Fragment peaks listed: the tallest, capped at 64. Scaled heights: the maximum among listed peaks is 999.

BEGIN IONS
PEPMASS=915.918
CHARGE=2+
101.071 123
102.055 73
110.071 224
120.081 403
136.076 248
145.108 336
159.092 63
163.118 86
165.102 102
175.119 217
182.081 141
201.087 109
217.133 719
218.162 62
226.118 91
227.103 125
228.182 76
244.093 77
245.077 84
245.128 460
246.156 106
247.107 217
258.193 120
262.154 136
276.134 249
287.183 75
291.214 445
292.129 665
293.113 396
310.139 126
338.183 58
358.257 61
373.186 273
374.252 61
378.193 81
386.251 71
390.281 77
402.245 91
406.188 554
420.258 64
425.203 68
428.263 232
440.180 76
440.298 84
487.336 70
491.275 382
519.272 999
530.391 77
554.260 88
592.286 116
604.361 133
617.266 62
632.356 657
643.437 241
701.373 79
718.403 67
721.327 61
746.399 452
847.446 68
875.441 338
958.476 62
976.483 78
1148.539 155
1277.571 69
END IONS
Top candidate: (+144.10)-TC(+57.02)LLNETGDEPFQY
Conf.: firm
Molecular formula: C77[13C]3H119N18[15N]O28S | Calculated monoisotopic mass: 1829.8264 Da | Bond coverage: 11 of 13 | Neutral mass: 1829.821 Da | Peptide ends: one end was not made by the enzyme | Order not fixed by the main ion series: G8-D9, P11-F12
Peak identities:
immonium Q	101.07
immonium E	102.06
immonium F	120.08
immonium Y	136.08
tag ion	145.11
y1	182.08
int. PF-CO	217.13
a1	218.16
int. EP	227.10
int. NE	244.09
int. DE	245.08
int. PF	245.13
b1	246.16
int. FQ	276.13
y2-H2O	292.13
y2-NH3	293.11
y2	310.14
int. PFQ	373.19
a2	378.19
b2	406.19
y3-NH3	440.18
a3	491.28
b3	519.27
y4	554.26
a4	604.36
b4	632.36
a5	718.40
b5	746.40
a6	847.45
b6	875.44
b7-H2O	958.48
b7	976.48
b9	1148.54
b10	1277.57

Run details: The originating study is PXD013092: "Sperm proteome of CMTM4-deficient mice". Taxonomy: Mus musculus. Conditions of this sample: material: sperm; itraq mix: Cmtm4 knockout and wild type. The protease used was trypsin. These spectra were measured on Q Exactive.